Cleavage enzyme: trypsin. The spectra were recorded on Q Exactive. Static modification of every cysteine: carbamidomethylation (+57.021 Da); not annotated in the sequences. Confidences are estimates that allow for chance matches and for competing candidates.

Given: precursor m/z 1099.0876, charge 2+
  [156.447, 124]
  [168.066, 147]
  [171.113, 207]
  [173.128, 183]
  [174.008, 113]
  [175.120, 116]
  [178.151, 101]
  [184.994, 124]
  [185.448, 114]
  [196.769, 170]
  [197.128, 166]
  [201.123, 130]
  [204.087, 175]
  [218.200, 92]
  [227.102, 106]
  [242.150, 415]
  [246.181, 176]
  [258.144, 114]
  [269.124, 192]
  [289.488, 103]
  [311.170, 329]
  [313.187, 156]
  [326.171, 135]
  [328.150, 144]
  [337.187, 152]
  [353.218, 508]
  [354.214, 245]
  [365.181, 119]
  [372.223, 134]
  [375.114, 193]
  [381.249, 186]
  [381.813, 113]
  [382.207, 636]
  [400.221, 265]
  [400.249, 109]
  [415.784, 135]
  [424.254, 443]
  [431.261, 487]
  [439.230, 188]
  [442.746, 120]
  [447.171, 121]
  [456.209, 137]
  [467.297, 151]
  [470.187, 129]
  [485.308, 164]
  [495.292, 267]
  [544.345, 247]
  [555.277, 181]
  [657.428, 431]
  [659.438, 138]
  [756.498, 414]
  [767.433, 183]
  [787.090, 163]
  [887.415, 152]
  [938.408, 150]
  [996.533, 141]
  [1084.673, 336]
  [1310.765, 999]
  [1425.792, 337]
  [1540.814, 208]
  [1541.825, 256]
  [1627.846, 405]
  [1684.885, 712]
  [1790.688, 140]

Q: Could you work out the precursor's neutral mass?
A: Neutral mass = 2 × (m/z − 1.00728) = 2196.161 Da.

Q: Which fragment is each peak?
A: b2 = 171.11, int. SI-28 = 173.13, int. SI = 201.12, int. PE = 227.10, b3 = 242.15, y2 = 246.18, int. SIG = 258.14, b4 = 313.19, int. PET = 328.15, a5 = 372.22, int. GSDD = 375.11, b5-18 = 382.21, b5 = 400.22, y4 = 431.26, int. PETQ = 456.21, b6-18 = 495.29, y5 = 544.35, int. PETQV = 555.28, y6 = 657.43, y7 = 756.50, b10 = 887.42, y10 = 1084.67, y12 = 1310.77, y13 = 1425.79, y14 = 1540.81, y14 iso1 = 1541.83, y15 = 1627.85, y16 = 1684.89

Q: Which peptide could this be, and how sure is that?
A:
- LGAASIGSDDPETQVVLINAVK - confident